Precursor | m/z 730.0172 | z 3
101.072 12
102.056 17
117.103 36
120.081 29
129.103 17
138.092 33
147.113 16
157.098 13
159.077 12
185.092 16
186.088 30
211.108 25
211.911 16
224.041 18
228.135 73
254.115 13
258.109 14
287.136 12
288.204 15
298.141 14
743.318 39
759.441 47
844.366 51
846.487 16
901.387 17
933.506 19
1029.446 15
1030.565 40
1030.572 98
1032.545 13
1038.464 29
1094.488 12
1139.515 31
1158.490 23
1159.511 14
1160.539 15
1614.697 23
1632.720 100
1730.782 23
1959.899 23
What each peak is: 147.113 is y1 +K, 759.441 is y7, 933.506 is y9 +SS, 1030.565 is y10 +P, 743.318 is b5, 844.366 is b6 +T, 901.387 is b7 +G, 1029.446 is b8 +Q, 1158.490 is b9 +E, 129.103 is y1-H2O, 1094.488 is b9-CH4SO, 287.136 is int. TGQ, 101.072 is immonium Q, 102.056 is immonium E, 120.081 is immonium F
Sequence: M[+15.9949]REYFTGQEPSSPSMALLK, 0.99
Mods: oxidation on M1 | Molecular formula: C95H150N24O31S2 | Calculated mass: 2187.0340 Da | Error: -1.9 ppm | Explained intensity: 34% | Backbone bonds with an ion: 8 of 18 | Protein: Bacilliredoxin BrxA (brxA, P54170) | Taxon: Bacillus subtilis | Residues the ladder does not order: M1-F5, P13-L18

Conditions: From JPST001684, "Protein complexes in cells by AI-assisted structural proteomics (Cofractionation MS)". Organism(s): Bacillus subtilis subsp. subtilis str. 168. Experimental condition: strain: 168. The proteins underwent trypsin digestion. Measurements were performed with Q Exactive as the instrument.